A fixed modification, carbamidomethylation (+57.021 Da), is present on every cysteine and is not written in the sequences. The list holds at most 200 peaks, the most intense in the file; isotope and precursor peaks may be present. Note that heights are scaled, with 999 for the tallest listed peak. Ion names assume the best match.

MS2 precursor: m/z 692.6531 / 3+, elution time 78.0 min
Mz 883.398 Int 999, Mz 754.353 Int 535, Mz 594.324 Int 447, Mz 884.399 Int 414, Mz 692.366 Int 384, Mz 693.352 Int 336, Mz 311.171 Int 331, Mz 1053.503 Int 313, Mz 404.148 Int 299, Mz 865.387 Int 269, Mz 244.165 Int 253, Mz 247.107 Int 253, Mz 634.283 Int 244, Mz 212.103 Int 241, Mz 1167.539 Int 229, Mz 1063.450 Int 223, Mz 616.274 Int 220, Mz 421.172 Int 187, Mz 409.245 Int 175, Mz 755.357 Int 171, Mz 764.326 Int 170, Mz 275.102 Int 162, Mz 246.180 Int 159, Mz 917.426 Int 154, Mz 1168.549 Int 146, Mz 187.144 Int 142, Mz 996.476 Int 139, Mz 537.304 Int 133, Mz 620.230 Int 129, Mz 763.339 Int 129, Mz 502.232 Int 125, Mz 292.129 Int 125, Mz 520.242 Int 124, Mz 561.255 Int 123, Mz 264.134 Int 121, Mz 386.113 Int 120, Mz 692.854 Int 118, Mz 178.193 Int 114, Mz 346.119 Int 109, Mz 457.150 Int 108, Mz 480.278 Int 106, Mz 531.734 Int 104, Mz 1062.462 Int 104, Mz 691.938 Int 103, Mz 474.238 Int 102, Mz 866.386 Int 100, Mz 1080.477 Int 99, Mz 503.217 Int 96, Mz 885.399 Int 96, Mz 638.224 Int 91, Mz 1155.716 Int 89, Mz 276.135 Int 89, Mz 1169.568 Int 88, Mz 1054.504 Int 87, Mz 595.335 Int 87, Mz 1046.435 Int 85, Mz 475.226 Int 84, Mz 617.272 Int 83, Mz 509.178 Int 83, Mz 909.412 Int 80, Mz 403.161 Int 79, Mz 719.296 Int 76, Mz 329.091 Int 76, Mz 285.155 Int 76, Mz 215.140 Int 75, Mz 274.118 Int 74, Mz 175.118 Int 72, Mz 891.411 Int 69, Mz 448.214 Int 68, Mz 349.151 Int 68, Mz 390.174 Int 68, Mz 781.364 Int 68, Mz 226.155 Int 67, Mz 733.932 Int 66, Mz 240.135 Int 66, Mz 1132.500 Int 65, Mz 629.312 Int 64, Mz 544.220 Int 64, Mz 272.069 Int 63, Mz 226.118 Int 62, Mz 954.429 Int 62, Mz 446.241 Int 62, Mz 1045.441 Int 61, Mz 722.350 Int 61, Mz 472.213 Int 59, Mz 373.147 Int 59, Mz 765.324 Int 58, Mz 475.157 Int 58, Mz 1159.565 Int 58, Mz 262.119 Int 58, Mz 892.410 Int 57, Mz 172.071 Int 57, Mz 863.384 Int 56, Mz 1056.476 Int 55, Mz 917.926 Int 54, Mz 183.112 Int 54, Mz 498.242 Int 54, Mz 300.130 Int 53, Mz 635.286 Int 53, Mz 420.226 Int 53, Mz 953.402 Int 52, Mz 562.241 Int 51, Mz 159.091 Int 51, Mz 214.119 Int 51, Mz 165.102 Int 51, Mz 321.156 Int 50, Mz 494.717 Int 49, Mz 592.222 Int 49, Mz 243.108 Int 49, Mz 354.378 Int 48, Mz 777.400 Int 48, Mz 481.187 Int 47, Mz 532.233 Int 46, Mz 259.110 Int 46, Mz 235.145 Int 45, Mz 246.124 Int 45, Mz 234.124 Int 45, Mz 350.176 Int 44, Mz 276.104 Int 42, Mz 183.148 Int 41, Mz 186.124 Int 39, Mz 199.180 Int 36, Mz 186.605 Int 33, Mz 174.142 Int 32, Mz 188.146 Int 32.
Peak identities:
y2 +VK: 246.180
y3 +Y: 409.245
y4 +A: 480.278
y5 +G: 537.304
y6 +G: 594.324
y7 +C: 754.353
y8 +E: 883.398
y9 +I: 996.476
y10 +G: 1053.503
y11 +N: 1167.539
b2 +QY: 292.129
b3 +E: 421.172
b4 +V: 520.242
b5 +N: 634.283
b7 +FQ: 909.412
b9 +NG: 1080.477
y8-H2O: 865.387
b2-H2O: 274.118
b2-NH3: 275.102
b3-H2O: 403.161
b3-NH3: 404.148
b4-H2O: 502.232
b4-NH3: 503.217
b5-H2O: 616.274
b6-H2O: 763.339
b6-NH3: 764.326
b7-H2O: 891.411
b9-H2O: 1062.462
b9-NH3: 1063.450
a2: 264.134
int NG: 172.071
int VN-CO: 186.124
int VN: 214.119
int NF-CO: 234.124
int QN: 243.108
int NF: 262.119
int FQ: 276.135
int NGI: 285.155
int QNG: 300.130
int CGGA: 346.119
int GGAY: 349.151
b2-NH3 M+1: 276.104
b5-H2O M+1: 617.272
b5 M+1: 635.286
y7 M+1: 755.357
b6-NH3 M+1: 765.324
y8-H2O M+1: 866.386
y8 M+1: 884.399
y8 M+2: 885.399
b7-H2O M+1: 892.410
y10 M+1: 1054.504
y11 M+1: 1168.549
Proposed peptide: QYEVNFQNGIECGGAYVK (prob. 99%)
PTMs: only the fixed ones; Elemental formula: C91H134N24O30S; Calculated monoisotopic mass: 2074.9418 Da; Error: -2.1 ppm; Bonds covered: 14 of 17; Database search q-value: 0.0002; Protein's organism: Homo sapiens

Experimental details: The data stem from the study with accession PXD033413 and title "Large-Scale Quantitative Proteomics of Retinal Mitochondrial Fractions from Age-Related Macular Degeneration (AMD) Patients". Sample from Homo sapiens. Recorded for this sample: material: retinal pigment epithelium, organelle-enriched fraction; clinical group: no AMD (Minnesota Grading System stage 1). The proteins underwent trypsin digestion. Instrument | Orbitrap Fusion Lumos.